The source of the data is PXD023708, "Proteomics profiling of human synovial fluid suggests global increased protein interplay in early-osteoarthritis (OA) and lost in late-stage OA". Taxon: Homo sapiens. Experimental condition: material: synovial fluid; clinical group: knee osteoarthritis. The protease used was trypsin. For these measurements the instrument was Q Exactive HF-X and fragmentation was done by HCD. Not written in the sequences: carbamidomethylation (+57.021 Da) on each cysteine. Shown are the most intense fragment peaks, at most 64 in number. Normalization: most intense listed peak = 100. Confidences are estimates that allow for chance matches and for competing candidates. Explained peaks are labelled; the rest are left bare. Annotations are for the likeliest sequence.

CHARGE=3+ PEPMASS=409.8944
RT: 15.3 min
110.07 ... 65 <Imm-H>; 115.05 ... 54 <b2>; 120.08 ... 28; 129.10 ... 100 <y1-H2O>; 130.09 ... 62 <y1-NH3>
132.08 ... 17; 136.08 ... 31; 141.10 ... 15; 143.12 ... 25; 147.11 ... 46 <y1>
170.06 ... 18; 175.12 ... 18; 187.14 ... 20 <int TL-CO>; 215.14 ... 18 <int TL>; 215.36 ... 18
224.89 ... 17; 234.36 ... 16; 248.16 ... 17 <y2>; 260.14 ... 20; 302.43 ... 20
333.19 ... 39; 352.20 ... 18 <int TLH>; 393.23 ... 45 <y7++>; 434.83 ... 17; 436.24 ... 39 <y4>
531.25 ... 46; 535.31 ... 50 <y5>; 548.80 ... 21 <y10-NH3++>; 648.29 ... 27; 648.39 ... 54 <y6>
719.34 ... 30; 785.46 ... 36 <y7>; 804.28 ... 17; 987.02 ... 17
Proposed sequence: GGNTLHLVSTTK
Match confidence: very strong
Next best: none
PTMs: none
Monoisotopic mass: 1226.6619 Da
Precursor error: -0.4 ppm
Matched intensity: 60%
Bond coverage: 7 of 11
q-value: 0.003
From protein: Apolipoprotein B-100 (APOB, P04114)
Position in protein: 938-949
Order taken from the database: N3-L5, S9-T10